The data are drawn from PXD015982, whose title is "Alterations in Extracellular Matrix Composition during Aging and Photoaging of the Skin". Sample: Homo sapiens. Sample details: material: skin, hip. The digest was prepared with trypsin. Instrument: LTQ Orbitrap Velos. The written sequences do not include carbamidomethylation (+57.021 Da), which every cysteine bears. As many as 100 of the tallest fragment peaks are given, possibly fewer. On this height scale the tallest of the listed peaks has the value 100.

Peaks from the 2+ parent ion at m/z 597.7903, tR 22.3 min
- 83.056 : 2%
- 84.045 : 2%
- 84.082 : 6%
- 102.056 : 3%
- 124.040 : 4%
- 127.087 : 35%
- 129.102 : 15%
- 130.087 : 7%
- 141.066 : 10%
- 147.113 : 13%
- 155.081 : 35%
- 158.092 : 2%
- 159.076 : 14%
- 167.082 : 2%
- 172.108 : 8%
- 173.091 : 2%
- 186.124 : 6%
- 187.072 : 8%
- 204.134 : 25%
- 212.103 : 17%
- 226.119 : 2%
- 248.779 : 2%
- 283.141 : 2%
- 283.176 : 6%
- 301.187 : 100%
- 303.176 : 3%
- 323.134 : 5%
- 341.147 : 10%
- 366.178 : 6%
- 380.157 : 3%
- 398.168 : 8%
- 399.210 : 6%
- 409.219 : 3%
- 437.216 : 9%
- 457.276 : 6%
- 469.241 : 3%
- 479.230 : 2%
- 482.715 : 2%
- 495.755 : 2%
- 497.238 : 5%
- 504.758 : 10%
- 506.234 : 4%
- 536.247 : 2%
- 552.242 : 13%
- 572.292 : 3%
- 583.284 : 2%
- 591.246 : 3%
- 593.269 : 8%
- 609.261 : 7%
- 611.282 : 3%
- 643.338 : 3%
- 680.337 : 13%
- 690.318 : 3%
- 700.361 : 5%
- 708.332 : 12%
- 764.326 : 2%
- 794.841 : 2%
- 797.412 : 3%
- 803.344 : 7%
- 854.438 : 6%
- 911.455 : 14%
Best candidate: GEPGGPGADGVPGK
Chance of being right: 99%
Formula: C50H79N15O19
Precursor mass error: -1.4 ppm
Intensity explained: 78%
Cleavages seen: 10 of 13
Protein match: Collagen alpha-1(III) chain (COL3A1, P02461)
Protein positions: 744-757
Species: Homo sapiens
Measured neutral mass: 1193.566 Da
Stretches of unproven order: G1-E2, A8-D9, G10-V11
Peaks accounted for: 301.187: y3; 155.081: internal-PG; 127.087: internal-PG-CO; 204.134: y2; 212.103: internal-PGG; 129.102: y1-H2O; 911.455: y11; 159.076: a2; 147.113: y1; 552.242: b7; 504.758: y12(2+); 341.147: b4; 437.216: internal-PGGPGA; 187.072: b2; 398.168: b5; 130.087: y1-NH3; 366.178: internal-PGGPG; 457.276: y5; 399.210: y9(2+); 186.124: y2-H2O; 84.082: immonium K-NH3; 283.176: y3-H2O; 854.438: y10; 700.361: y8; 323.134: b4-H2O; 497.238: internal-PGADGV; 797.412: y9; 380.157: b5-H2O; 102.056: immonium E; 643.338: y7; 226.119: internal-PGA; 283.141: internal-GPGA; 84.045: immonium E-H2O; 495.755: y12-H2O(2+)